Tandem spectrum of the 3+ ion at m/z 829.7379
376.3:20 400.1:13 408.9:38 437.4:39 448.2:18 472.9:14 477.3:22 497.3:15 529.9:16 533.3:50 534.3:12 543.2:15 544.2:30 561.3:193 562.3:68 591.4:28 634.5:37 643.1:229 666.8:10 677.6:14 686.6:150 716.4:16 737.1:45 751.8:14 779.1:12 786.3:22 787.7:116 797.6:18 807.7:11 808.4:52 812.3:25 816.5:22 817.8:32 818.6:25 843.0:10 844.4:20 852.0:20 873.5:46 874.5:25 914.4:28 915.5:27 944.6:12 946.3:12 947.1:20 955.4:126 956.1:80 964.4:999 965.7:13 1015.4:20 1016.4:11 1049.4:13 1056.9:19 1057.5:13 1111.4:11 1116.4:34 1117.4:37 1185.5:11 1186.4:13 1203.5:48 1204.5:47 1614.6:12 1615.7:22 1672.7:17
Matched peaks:
964.4  y16²⁺
643.1  y10²⁺
561.3  b5
686.6  y11²⁺
955.4  y16-H2O²⁺ or y16-NH3²⁺
787.7  y13²⁺
562.3  b5 13C
533.3  a5
1203.5  b11
873.5  y6
737.1  y12²⁺
437.4  y6²⁺
408.9  y5²⁺
1116.4  b10
544.2  b5-NH3
914.4  b8
591.4  y3
874.5  y6 13C
477.3  y2
786.3  b7
816.5  y5
1015.4  b9
448.2  b4
1016.4  b9 13C
Candidates:
- NEM[Oxidation]GIPQQTTSPENAGPQNTK[TMT6plex] (prob. 99%)
Mods: oxidation on M3 and a TMT 6/10/11-plex tag on K21; Chemical formula: C99[13C]4H168N29[15N]O39S; Precursor mass error: +0.3 ppm; Explained intensity: 75%; Bonds covered: 11 of 20; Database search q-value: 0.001; Protein: Disks large-associated protein 5 (DLGAP5, Q15398); Location: 652-672; Observed mass: 2486.192 Da; Residues the ladder does not order: N1-G4, P6-Q7, P12-A15, P17-Q18, T20-K21

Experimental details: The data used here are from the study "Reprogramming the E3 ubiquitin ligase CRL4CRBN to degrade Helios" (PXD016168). Sample: Homo sapiens. Conditions of this sample: run type: fraction series; strain: Jurkat; material: cells; health: T-cell acute lymphoblastic leukemia cell line; time: 4 hours; tmt channels: vehicle (DMSO) x3, ALV1 1 µM, ALV2 1 µM; fraction: 6. The proteins had been digested by trypsin. Mass spectrometer Orbitrap Fusion Lumos, fragmentation CID. MS2 resolution: low (0.5 m/z tolerance).